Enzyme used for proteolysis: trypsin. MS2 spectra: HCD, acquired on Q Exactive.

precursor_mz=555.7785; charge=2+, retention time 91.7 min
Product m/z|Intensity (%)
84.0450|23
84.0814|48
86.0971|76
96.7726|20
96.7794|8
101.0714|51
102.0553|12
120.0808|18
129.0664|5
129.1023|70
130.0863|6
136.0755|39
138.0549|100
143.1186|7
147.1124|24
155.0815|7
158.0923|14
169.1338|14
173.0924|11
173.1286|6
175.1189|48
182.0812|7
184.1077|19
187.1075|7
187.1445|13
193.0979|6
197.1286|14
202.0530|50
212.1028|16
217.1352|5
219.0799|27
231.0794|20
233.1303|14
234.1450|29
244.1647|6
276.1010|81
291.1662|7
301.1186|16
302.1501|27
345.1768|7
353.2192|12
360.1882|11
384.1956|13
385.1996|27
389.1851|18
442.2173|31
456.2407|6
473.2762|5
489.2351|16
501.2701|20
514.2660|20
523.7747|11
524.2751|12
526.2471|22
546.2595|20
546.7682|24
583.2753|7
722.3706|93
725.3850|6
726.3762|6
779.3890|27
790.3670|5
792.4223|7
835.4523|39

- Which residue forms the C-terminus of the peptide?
  Residue: lysine (K).

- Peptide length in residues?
  Residue count: 9.

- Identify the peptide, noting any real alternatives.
  (+57.02)-AM(+15.99)LPVYESK
Probability: 90%

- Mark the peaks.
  [(722.3706, "y6"), (276.1010, "b2"), (86.0971, "immonium L/I"), (129.1023, "y1-18"), (101.0714, "a1"), (84.0814, "immonium K-17"), (136.0755, "immonium Y"), (835.4523, "y7"), (234.1450, "y2"), (546.7682, "p-18^2"), (147.1124, "y1"), (84.0450, "immonium E-18"), (526.2471, "y4"), (389.1851, "b3"), (212.1028, "b2-64"), (489.2351, "int. PVYE"), (102.0553, "immonium E"), (360.1882, "int. PVY"), (345.1768, "y3-18"), (130.0863, "y1-17"), (129.0664, "b1"), (473.2762, "int. LPVY")]

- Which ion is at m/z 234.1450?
  The annotation at m/z 234.1450 is y2, which stands for the last 2 residues (SK), charge 1+.

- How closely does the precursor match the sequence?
  Calculated m/z 555.7786 implies an error of -0.2 ppm.

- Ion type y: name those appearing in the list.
  y1, y2, y4, y6 and y7.